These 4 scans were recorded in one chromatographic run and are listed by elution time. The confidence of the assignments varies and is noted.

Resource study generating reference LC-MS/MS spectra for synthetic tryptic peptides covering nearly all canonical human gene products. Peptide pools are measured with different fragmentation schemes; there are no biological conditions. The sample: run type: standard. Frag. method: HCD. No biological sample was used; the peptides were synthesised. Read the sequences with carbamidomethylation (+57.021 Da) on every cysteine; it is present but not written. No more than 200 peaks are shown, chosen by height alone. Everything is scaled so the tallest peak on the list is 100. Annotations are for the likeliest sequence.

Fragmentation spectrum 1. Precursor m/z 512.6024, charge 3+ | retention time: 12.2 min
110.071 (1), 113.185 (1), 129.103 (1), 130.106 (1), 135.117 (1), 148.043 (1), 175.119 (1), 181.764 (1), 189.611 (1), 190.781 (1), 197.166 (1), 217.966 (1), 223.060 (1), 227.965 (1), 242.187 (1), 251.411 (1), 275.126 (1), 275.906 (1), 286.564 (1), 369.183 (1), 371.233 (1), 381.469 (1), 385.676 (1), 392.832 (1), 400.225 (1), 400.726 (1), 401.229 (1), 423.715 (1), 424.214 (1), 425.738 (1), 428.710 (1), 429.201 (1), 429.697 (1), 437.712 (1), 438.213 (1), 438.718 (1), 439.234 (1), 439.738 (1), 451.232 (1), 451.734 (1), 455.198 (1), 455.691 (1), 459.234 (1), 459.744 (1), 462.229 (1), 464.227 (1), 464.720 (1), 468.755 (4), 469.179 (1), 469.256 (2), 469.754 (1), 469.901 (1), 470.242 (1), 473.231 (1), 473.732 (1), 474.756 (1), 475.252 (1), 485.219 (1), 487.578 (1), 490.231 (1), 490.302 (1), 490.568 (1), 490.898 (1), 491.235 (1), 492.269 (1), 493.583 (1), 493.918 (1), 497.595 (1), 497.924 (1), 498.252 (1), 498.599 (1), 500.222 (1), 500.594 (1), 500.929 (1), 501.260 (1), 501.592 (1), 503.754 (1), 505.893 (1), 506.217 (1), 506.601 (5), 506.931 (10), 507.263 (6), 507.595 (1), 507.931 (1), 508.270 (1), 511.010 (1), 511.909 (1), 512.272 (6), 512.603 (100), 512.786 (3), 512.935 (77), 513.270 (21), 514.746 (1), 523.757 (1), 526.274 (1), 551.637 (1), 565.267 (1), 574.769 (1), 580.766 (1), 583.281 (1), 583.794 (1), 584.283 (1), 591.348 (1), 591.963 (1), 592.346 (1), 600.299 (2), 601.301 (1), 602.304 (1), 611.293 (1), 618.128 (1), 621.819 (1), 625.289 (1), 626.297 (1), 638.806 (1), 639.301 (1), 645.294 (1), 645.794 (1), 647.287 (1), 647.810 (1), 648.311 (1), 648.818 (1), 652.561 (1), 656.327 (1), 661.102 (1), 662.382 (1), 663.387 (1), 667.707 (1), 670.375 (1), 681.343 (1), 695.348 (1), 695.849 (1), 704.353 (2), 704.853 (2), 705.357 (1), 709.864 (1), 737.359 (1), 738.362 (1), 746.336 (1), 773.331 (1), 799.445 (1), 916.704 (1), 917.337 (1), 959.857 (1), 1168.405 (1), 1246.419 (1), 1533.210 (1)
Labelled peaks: {"175.119": "y1", "490.302": "y4", "591.348": "y5", "662.382": "y6", "799.445": "y7", "400.225": "y7 2+", "468.755": "y8 2+", "647.810": "y11 2+", "704.353": "y12 2+", "469.901": "y12 3+", "242.187": "b2", "371.233": "b3", "600.299": "b5", "737.359": "b6", "369.183": "b6 2+", "437.712": "b7 2+", "473.231": "b8 2+", "523.757": "b9 2+", "681.343": "b12 2+", "638.806": "y11-H2O 2+", "639.301": "y11-NH3 2+", "695.348": "y12-H2O 2+", "428.710": "b7-H2O 2+", "429.201": "b7-NH3 2+", "464.227": "b8-H2O 2+", "464.720": "b8-NH3 2+", "514.746": "b9-H2O 2+", "621.819": "b11-H2O 2+", "506.601": "p-H2O 3+", "506.931": "p-NH3 3+", "512.603": "p 3+", "275.126": "int(HH)", "110.071": "imm. H", "400.726": "y7 2+ 13C", "401.229": "y7 2+ 13C2", "438.213": "b7 2+ 13C", "438.718": "b7 2+ 13C2", "469.256": "y8 2+ 13C", "469.754": "y8 2+ 13C2", "473.732": "b8 2+ 13C", "507.263": "p-NH3 3+ 13C", "507.595": "p-NH3 3+ 13C2", "507.931": "p-NH3 3+ 13C3", "512.935": "p 3+ 13C", "513.270": "p 3+ 13C2", "592.346": "y5 13C", "601.301": "b5 13C", "602.304": "b5 13C2", "648.311": "y11 2+ 13C", "648.818": "y11 2+ 13C2", "663.387": "y6 13C", "695.849": "y12-H2O 2+ 13C", "704.853": "y12 2+ 13C", "705.357": "y12 2+ 13C2", "738.362": "b6 13C"}
Interpretation: KLENDHHATTLTR, secure

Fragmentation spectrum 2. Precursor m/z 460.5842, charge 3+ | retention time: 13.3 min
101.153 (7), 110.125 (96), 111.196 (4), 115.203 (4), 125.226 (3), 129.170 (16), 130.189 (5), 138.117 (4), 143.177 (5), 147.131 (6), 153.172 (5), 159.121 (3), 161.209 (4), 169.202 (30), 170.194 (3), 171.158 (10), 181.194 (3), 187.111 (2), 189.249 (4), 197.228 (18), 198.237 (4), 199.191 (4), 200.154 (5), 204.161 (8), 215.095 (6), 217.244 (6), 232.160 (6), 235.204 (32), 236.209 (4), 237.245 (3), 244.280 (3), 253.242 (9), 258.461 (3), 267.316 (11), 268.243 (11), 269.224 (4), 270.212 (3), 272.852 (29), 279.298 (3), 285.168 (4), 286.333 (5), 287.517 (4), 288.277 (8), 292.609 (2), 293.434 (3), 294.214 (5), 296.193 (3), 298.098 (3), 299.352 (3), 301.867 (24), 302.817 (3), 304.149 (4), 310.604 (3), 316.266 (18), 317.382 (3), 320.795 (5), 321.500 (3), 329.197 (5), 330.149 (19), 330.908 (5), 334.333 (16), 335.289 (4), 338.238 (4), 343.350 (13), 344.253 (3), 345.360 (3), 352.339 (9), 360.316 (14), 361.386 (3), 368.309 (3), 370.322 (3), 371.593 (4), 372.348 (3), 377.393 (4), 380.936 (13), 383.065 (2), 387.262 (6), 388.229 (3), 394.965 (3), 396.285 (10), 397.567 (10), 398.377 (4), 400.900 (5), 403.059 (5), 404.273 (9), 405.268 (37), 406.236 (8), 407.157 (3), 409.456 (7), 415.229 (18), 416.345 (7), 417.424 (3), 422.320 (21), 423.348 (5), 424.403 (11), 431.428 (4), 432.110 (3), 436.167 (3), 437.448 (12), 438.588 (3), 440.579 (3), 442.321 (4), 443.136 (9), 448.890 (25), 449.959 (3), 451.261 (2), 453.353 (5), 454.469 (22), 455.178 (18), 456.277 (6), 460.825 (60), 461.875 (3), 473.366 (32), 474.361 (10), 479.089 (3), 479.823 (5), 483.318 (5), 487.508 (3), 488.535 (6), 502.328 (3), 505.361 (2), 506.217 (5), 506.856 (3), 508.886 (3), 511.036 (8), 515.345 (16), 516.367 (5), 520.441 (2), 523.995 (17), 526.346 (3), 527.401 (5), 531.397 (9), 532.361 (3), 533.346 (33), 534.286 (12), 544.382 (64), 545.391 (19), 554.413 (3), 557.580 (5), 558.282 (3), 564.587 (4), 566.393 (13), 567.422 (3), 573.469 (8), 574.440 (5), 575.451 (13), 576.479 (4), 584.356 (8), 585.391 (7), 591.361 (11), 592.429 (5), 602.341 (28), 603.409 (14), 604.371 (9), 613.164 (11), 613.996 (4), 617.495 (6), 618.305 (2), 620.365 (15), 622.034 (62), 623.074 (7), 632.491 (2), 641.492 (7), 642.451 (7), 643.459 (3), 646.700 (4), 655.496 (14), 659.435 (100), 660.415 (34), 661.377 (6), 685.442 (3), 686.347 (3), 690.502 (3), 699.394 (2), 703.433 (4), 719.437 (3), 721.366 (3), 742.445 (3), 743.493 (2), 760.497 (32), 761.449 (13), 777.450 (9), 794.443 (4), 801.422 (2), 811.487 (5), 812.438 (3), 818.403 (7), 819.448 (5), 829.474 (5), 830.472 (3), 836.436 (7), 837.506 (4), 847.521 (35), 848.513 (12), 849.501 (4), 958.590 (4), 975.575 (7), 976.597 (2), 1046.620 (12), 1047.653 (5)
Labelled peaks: {"721.366": "b7", "187.111": "y2-NH3", "415.229": "y8-H2O 2+"}
Interpretation: HPVAQSTDAIRGK, uncertain

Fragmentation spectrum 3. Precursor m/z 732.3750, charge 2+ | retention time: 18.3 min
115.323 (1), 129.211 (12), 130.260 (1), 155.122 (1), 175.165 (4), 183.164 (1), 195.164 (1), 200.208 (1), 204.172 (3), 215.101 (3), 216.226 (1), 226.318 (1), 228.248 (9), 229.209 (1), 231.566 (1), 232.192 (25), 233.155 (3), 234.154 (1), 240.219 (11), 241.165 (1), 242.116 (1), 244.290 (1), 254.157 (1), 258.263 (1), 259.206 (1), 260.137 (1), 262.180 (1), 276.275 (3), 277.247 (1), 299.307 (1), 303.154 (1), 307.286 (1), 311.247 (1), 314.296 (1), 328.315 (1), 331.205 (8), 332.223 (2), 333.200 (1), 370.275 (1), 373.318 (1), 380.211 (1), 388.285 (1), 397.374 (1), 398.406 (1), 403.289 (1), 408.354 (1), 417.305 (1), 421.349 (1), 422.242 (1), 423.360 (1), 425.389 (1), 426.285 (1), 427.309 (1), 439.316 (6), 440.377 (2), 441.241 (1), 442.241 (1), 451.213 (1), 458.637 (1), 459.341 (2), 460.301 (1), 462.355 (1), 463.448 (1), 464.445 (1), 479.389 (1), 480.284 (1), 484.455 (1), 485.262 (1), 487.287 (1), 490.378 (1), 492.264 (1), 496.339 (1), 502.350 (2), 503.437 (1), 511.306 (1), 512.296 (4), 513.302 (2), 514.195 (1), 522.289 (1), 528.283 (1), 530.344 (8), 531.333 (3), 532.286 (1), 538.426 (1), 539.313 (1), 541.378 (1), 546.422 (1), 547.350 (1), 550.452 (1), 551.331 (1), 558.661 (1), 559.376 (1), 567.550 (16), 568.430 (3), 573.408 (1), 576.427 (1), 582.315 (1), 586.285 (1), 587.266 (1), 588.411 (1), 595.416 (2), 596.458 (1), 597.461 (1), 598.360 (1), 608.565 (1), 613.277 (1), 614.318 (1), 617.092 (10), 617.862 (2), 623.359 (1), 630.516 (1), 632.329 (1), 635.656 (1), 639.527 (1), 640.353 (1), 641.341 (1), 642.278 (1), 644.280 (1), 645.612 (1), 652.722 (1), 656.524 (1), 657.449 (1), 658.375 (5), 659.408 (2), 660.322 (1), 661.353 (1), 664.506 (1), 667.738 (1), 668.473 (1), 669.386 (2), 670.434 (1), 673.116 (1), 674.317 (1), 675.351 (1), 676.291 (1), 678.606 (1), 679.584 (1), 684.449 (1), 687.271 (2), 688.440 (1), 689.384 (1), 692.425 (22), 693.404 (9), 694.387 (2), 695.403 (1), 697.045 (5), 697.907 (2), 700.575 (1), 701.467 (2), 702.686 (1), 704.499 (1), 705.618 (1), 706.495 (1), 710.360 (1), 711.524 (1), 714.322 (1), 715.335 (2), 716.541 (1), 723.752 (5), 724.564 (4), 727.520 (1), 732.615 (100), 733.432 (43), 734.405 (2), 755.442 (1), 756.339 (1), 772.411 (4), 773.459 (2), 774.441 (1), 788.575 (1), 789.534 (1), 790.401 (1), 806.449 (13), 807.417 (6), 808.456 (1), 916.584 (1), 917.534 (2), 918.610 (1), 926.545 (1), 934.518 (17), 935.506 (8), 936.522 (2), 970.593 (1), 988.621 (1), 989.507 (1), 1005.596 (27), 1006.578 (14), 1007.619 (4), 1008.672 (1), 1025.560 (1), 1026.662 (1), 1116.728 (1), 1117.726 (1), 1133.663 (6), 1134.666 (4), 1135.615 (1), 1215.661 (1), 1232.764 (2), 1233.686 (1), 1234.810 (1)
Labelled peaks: {"675.351": "y6-NH3", "1215.661": "y11-NH3", "586.285": "b11-NH3 2+", "303.154": "a3"}
Interpretation: ACVKAQNPGVYTR, uncertain

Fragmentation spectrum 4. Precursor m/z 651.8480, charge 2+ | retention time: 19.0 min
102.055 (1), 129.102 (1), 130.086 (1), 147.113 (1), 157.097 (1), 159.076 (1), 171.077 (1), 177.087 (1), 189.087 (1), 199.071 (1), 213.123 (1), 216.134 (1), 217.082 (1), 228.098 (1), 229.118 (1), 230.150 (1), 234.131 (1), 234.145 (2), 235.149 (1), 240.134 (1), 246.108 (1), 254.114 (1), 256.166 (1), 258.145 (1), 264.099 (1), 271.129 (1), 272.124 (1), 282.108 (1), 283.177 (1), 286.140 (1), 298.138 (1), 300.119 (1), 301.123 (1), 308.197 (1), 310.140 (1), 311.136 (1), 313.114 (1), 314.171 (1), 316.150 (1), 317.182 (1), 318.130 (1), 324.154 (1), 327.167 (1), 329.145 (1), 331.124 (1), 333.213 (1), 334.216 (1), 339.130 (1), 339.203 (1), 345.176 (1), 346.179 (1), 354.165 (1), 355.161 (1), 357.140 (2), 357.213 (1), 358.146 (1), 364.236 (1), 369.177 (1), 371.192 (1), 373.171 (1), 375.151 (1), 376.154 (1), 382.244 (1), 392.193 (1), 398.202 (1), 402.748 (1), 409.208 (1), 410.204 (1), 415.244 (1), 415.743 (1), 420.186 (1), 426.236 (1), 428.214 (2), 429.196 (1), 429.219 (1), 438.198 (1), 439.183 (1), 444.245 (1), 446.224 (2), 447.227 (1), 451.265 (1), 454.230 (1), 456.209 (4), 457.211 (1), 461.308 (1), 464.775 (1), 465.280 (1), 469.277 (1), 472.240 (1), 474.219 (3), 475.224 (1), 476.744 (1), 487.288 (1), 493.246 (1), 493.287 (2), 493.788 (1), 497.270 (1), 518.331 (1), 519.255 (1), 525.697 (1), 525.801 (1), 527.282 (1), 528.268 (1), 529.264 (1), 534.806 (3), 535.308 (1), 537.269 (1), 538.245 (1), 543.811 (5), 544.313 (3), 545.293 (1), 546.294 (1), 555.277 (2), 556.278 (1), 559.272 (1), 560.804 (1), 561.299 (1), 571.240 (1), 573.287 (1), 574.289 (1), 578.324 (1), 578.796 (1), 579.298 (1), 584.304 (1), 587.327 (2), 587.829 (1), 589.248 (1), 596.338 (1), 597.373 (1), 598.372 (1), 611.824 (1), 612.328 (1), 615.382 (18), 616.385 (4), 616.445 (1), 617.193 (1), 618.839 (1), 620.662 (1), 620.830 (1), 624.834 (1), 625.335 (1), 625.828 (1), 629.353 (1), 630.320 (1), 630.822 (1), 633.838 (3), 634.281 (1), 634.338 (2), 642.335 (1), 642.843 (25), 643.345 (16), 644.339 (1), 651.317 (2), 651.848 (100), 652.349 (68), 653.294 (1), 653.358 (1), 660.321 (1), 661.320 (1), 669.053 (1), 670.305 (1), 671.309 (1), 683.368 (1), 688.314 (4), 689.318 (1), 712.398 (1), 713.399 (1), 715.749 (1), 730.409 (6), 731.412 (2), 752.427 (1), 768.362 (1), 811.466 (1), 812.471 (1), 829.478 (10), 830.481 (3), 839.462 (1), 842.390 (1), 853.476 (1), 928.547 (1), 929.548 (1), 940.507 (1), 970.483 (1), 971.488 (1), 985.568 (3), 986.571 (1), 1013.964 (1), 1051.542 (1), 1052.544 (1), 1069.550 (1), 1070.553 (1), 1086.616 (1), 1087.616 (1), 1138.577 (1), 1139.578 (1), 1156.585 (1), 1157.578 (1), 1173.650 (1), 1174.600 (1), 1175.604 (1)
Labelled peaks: {"147.113": "y1", "234.145": "y2", "333.213": "y3", "461.308": "y4", "518.331": "y5", "615.382": "y6", "308.197": "y6 2+", "730.409": "y7", "829.478": "y8", "415.244": "y8 2+", "928.547": "y9", "464.775": "y9 2+", "985.568": "y10", "493.287": "y10 2+", "1086.616": "y11", "543.811": "y11 2+", "1173.650": "y12", "587.327": "y12 2+", "217.082": "b2", "318.130": "b3", "375.151": "b4", "474.219": "b5", "573.287": "b6", "688.314": "b7", "842.390": "b9", "970.483": "b10", "1069.550": "b11", "1156.585": "b12", "578.796": "b12 2+", "129.102": "y1-H2O", "130.086": "y1-NH3", "216.134": "y2-H2O", "597.373": "y6-H2O", "712.398": "y7-H2O", "811.466": "y8-H2O", "534.806": "y11-H2O 2+", "578.324": "y12-H2O 2+", "199.071": "b2-H2O", "300.119": "b3-H2O", "357.140": "b4-H2O", "456.209": "b5-H2O", "555.277": "b6-H2O", "670.305": "b7-H2O", "476.744": "b10-H2O 2+", "1051.542": "b11-H2O", "1138.577": "b12-H2O", "102.055": "a1", "189.087": "a2", "446.224": "a5", "545.293": "a6", "660.321": "a7", "642.843": "p-H2O 2+", "651.848": "p 2+", "157.097": "int(GV)", "159.076": "int(TG)", "228.098": "int(STG-H2O)", "240.134": "int(TGV-H2O)", "246.108": "int(STG)", "256.166": "int(GVV)", "258.145": "int(TGV)", "283.177": "int(PGK)", "314.171": "int(VVD)", "345.176": "int(STGV)", "357.213": "int(TGVV)", "369.177": "int(VDPG)", "371.192": "int(GVVD)", "382.244": "int(PGKV)", "398.202": "int(DPGK)", "469.277": "int(PGKVS)", "235.149": "y2 13C", "301.123": "b3-H2O 13C", "334.216": "y3 13C", "346.179": "int(STGV) 13C", "358.146": "b4-H2O 13C", "376.154": "b4 13C", "415.743": "y8 2+ 13C", "447.227": "a5 13C", "457.211": "b5-H2O 13C", "465.280": "y9 2+ 13C", "475.224": "b5 13C", "493.788": "y10 2+ 13C", "535.308": "y11-H2O 2+ 13C", "544.313": "y11 2+ 13C", "546.294": "a6 13C", "556.278": "b6-H2O 13C", "574.289": "b6 13C", "579.298": "b12 2+ 13C", "587.829": "y12 2+ 13C", "598.372": "y6-H2O 13C", "616.385": "y6 13C", "643.345": "p-H2O 2+ 13C", "652.349": "p 2+ 13C", "661.320": "a7 13C", "671.309": "b7-H2O 13C", "689.318": "b7 13C", "713.399": "y7-H2O 13C", "731.412": "y7 13C", "812.471": "y8-H2O 13C", "830.481": "y8 13C", "929.548": "y9 13C", "971.488": "b10 13C", "986.571": "y10 13C", "1052.544": "b11-H2O 13C", "1070.553": "b11 13C", "1087.616": "y11 13C", "1139.578": "b12-H2O 13C", "1157.578": "b12 13C"}
Interpretation: ESTGVVDPGKVSK, secure